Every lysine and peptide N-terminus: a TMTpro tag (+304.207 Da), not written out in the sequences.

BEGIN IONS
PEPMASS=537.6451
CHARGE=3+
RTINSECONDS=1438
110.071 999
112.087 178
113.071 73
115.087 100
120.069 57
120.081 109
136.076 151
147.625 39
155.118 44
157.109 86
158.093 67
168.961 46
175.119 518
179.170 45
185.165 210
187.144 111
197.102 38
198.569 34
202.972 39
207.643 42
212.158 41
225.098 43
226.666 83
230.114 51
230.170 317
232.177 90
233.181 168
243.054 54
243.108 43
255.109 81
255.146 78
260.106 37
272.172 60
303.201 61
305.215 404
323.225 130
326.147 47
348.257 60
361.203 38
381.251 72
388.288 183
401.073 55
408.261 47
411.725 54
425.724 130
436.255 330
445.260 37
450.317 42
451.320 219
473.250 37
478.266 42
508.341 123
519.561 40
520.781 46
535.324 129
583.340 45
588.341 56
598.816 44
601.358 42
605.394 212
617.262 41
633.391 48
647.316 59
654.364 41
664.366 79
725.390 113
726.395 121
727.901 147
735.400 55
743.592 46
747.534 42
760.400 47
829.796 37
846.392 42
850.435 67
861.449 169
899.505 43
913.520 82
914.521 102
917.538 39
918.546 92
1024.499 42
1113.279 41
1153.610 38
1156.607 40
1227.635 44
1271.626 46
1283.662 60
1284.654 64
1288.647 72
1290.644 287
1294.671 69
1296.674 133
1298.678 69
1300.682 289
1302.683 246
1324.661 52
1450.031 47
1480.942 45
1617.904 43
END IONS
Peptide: MVEADRPGK
Chance of being right: 90%
Modifications: only the fixed ones | Chemical formula: C57[13C]14H121N15[15N]4O20S | Precursor mass error: +1.7 ppm | Share of listed intensity explained: 20% | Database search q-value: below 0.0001 | Measured neutral mass: 1609.913 Da | Order not fixed by the main ion series: none
Peak identities: immonium R-17 at 112.087 | y3^2+ at 303.201 | tag ion at 305.215 | y4^2+ at 381.251 | a1 at 408.261 | b1 at 436.255 | y1 at 451.320 | y2 at 508.341 | b2 at 535.324 | y8^2+ at 588.341 | y3 at 605.394 | b3 at 664.366 | b4 at 735.400 | b5 at 850.435

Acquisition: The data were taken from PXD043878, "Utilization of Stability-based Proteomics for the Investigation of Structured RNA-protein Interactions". The material is from Homo sapiens. Experimental condition: strain: LNCaP; material: nuclear lysate. The sample was digested using trypsin. MS2 spectra: HCD, acquired on Orbitrap Exploris 480.